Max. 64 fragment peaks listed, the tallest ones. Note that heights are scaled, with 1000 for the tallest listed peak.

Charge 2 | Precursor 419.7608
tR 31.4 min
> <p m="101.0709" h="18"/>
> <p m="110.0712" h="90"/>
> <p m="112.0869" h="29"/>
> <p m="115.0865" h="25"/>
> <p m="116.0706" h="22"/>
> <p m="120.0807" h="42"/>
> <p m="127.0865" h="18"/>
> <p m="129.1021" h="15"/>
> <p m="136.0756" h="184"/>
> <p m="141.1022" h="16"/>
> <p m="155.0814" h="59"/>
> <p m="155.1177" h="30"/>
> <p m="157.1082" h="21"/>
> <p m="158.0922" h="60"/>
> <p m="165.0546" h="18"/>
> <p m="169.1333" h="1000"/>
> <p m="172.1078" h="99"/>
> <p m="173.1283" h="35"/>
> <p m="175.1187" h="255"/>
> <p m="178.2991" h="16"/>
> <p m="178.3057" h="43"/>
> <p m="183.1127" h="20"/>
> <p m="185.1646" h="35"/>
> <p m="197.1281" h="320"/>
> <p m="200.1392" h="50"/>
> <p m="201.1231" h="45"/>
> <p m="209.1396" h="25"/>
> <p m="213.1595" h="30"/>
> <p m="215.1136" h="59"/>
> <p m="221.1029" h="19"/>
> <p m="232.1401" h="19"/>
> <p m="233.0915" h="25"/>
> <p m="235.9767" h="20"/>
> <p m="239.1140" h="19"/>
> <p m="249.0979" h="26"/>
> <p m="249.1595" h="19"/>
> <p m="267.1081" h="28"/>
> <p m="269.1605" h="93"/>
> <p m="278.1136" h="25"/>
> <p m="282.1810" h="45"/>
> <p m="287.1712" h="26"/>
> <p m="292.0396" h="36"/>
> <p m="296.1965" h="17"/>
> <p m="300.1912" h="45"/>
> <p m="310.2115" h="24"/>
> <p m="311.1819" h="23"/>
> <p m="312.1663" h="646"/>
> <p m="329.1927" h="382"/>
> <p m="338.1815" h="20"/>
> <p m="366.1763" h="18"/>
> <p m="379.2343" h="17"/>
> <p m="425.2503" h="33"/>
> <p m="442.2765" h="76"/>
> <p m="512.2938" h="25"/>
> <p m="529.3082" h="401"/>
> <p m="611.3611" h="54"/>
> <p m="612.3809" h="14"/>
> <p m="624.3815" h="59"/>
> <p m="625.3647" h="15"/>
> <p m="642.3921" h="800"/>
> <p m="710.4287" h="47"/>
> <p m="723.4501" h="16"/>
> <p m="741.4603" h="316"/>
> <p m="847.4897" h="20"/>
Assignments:
169.1333,a2
642.3921,y6
312.1663,y3-NH3
529.3082,y5
329.1927,y3
197.1281,b2
741.4603,y7
175.1187,y1
442.2765,y4
158.0922,y1-NH3
624.3815,y6-H2O
215.1136,y2-NH3
155.0814,PG internal
282.1810,VLS-H2O internal
201.1231,LS internal
300.1912,VLS internal
173.1283,LS-CO internal
185.1646,VL-CO internal
425.2503,y4-NH3
213.1595,VL internal
112.0869,immonium R-NH3
310.2115,b3
311.1819,y3-H2O
157.1082,y1-H2O
183.1127,LS-H2O internal
232.1401,y2
127.0865,PG-CO internal
379.2343,b4-H2O
723.4501,y7-H2O
625.3647,y6-NH3
Match: PVLSIPGR
Certainty: 0.99
Formula: C38H67N11O10
Theoretical neutral mass: 837.5072 Da
Mass error: -0.2 ppm
Intensity explained: 80%
Backbone bonds with an ion: 7 of 7
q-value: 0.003
Species: Scylla paramamosain

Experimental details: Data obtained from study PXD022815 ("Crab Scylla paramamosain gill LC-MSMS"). The analysed material came from Scylla paramamosain. The proteins had been digested by trypsin. Instrument: Orbitrap Fusion Lumos, HCD.